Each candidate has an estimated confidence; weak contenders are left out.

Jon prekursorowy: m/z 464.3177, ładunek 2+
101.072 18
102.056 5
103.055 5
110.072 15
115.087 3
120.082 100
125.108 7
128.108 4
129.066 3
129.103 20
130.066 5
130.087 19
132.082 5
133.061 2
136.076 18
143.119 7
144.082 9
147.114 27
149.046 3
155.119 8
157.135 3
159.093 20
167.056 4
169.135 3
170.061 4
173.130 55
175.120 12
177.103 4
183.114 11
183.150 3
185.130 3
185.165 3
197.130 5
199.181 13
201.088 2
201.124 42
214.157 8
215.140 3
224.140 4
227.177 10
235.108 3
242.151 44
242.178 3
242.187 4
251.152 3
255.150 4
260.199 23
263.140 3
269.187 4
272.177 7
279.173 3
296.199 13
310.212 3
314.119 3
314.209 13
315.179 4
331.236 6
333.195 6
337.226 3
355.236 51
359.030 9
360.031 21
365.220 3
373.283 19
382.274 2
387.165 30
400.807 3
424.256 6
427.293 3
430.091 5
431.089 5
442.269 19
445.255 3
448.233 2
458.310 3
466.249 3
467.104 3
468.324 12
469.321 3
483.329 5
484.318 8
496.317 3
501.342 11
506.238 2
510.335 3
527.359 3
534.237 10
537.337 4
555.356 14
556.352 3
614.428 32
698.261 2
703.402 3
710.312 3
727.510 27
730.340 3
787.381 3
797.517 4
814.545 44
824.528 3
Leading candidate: LSLLQILK
Confidence: confident
Mods: none
Formula: C44H82N10O11
Calculated mass: 926.6165 Da
Mass error: +4.7 ppm
Matched intensity: 48%
Backbone bonds with an ion: 7 of 7
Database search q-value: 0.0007
Assigned peaks: a2 173.130, int. LLQ 355.236, y7 814.545, b2 201.124, y5 614.428, y1 147.114, y6 727.510, y2 260.199, y1-H2O 129.103, y1-NH3 130.087, int. SLLQ 442.269, y3 373.283, Imm-Q 101.072, b5 555.356, b3-H2O 296.199, b3 314.209, int. LLQI 468.324, b2-H2O 183.114, y4 501.342, y4-NH3 484.318, y4-H2O 483.329, b5-H2O 537.337, y2-H2O 242.187, y7-NH3 797.517, b4 427.293, a5 527.359

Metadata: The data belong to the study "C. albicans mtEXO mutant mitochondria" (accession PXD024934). Sample from Candida albicans. Sample details: material: isolated mitochondria; extract: FASP trypsin digest. The sample was digested using trypsin. How were the spectra acquired? On LTQ Orbitrap Elite, using HCD.